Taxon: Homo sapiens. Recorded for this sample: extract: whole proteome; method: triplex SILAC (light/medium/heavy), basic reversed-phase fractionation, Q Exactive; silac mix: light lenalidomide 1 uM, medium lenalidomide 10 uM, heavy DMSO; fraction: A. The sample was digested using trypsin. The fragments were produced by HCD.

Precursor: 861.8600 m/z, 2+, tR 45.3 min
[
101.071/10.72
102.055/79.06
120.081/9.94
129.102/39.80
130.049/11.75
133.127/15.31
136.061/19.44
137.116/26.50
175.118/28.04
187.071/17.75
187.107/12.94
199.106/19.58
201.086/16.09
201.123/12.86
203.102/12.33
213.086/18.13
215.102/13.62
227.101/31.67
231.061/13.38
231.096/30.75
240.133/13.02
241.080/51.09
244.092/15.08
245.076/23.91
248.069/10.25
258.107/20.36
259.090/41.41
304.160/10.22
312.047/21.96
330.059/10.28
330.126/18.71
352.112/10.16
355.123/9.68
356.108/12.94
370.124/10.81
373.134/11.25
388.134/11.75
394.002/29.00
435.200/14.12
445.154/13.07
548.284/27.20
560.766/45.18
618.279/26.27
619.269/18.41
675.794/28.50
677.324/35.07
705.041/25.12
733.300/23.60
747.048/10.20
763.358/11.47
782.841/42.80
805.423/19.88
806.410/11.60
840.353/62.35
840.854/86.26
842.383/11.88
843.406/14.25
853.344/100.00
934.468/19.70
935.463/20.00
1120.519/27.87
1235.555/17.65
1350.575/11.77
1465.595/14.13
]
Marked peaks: 175.118: y1 +R, 304.160: y2 +E, 435.200: y3 +M, 548.284: y4 +L, 677.324: y5 +E, 805.423: y6 +K, 934.468: y7 +E, 1120.519: y9 +GE, 560.766: y9++, 1235.555: y10 +D, 618.279: y10++, 1350.575: y11 +D, 675.794: y11++, 1465.595: y12 +D, 733.300: y12++, 782.841: y13++ +V, 258.107: b2 +[+43.0058]-DV, 373.134: b3 +D, 355.123: b3-H2O, 853.344: precursor-NH3++, 330.126: VDD internal, 445.154: VDDD internal, 102.055: Imm-E, 935.463: y7 isotope
Peptide call: [+43.0058]-DVDDDGEEKELMER (prob. 99%)
PTMs: carbamylation on the N-terminus | Monoisotopic mass: 1721.7050 Da | Precursor mass error: +0.2 ppm | Share of listed intensity explained: 44% | Backbone bonds with an ion: 12 of 13 | Protein: ATP-binding cassette sub-family F member 1 (ABCF1, Q8NE71) | Order not shown by the fragments: G6-E7